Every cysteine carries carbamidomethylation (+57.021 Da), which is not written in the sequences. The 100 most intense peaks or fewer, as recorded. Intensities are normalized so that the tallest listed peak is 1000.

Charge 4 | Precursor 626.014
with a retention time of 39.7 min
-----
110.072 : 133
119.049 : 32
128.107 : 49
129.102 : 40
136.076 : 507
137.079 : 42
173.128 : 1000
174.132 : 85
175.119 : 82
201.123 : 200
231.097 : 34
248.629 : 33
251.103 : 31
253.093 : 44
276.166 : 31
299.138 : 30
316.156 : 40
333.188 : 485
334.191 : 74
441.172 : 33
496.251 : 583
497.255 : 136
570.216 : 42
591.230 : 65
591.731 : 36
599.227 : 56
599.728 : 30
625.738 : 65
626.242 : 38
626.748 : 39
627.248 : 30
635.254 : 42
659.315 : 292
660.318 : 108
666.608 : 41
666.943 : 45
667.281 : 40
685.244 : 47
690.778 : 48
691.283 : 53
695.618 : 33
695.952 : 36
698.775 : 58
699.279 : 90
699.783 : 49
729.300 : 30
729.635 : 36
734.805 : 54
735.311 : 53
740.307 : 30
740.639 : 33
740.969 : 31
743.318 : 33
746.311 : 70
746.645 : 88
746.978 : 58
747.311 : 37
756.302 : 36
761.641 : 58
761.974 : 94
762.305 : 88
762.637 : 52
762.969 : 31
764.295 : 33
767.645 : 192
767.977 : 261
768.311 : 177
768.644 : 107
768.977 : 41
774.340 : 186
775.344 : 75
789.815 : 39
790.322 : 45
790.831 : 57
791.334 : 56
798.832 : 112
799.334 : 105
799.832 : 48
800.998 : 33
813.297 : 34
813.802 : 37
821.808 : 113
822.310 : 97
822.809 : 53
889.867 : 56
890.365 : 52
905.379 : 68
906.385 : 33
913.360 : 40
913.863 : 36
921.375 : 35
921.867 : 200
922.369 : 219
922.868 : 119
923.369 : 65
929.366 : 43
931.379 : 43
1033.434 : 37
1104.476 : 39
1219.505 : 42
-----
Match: TVDTSHEDM(+15.99)IHDAQMDYYGTR - 95%
PTMs: oxidation on M9; Theoretical neutral mass: 2500.0271 Da; Protein: Protein SEC13 homolog (SEC13, P55735); Protein positions: 7-27; Observed mass: 2500.027 Da; Residues whose order the peaks leave open: T1-V2, H6-H11
Peak labels: 110.072 immonium H, 136.076 immonium Y, 137.079 immonium Y isotope, 173.128 a2, 174.132 a2 isotope, 175.119 y1, 201.123 b2, 248.629 y4++, 253.093 int. HD, 276.166 y2, 333.188 y3, 334.191 y3 isotope, 441.172 int. DTSH, 496.251 y4, 497.255 y4 isotope, 659.315 y5, 660.318 y5 isotope, 666.608 y16+++, 666.943 y16+++ isotope, 667.281 y16+++ 2nd isotope, 695.618 y17+++, 695.952 y17+++ isotope, 699.279 b12++, 699.783 b12++ isotope, 729.300 y18+++, 729.635 y18+++ isotope, 734.805 b13++, 735.311 b13++ isotope, 767.645 y19+++, 767.977 y19+++ isotope, 768.311 y19+++ 2nd isotope, 768.644 y19+++ 3rd isotope, 774.340 y6, 775.344 y6 isotope, 790.322 b14-NH3++, 798.832 b14++, 799.334 b14++ isotope, 799.832 b14++ 2nd isotope, 905.379 y7, 906.385 y7 isotope, 913.360 b16-NH3++, 913.863 b16-NH3++ isotope, 921.867 b16++, 922.369 b16++ isotope, 922.868 b16++ 2nd isotope, 923.369 b16++ 3rd isotope, 1033.434 y8, 1104.476 y9, 1219.505 y10

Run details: Sample source (organism): Homo sapiens. The technique used to fragment the peptides was HCD.